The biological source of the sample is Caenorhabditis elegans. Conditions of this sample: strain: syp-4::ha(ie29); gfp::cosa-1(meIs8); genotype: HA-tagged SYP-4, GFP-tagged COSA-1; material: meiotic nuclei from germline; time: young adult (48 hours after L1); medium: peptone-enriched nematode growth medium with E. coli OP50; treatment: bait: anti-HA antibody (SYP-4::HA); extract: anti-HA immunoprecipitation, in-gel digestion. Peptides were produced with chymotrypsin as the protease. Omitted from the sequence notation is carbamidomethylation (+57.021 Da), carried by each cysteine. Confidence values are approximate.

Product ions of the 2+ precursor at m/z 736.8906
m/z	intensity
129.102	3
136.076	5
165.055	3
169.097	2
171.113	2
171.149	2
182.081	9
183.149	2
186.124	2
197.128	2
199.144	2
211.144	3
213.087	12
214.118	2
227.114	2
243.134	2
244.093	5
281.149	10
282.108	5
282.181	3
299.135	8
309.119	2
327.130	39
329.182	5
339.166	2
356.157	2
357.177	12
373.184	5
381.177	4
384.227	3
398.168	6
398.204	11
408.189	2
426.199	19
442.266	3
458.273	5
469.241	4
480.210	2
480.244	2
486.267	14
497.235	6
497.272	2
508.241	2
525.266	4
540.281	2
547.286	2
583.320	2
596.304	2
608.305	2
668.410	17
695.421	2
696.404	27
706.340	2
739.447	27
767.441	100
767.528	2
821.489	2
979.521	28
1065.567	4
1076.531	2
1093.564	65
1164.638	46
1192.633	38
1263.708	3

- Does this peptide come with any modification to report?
  Negative.

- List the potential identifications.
  - SRELPIAPDNVVY (firm)

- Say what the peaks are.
  136.08 (immonium Y); 169.10 (internal AP); 171.15 (internal VV-CO); 182.08 (y1); 183.15 (internal LP-CO); 186.12 (internal NV-CO); 199.14 (internal VV); 211.14 (internal LP); 213.09 (internal PD); 214.12 (internal NV); 227.11 (b2-NH3); 243.13 (internal EL); 281.15 (y2); 282.18 (internal PIA); 327.13 (internal PDN); 356.16 (b3-NH3); 373.18 (b3); 384.23 (b7^2); 398.17 (internal APDN); 426.20 (internal PDNV); 458.27 (a4); 469.24 (b4-NH3); 486.27 (b4); 525.27 (internal PDNVV); 547.29 (b10^2); 583.32 (b5); 608.31 (internal PIAPDN); 668.41 (a6); 696.40 (b6); 706.34 (y6); 739.45 (a7); 767.44 (b7); 979.52 (b9); 1065.57 (a10); 1076.53 (b10-NH3); 1093.56 (b10); 1164.64 (a11); 1192.63 (b11)

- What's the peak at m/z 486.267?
  The peak at m/z 486.267 comes from b4, that is, the first 4 residues (SREL), charge 1+.

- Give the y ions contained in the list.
  y1, y2 and y6.

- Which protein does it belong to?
  Uncharacterized protein F44E2.8 (F44E2.8, P34438), residues 46 to 58.

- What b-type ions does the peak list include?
  b3, b4, b5, b6, b7, b9, b10 and b11.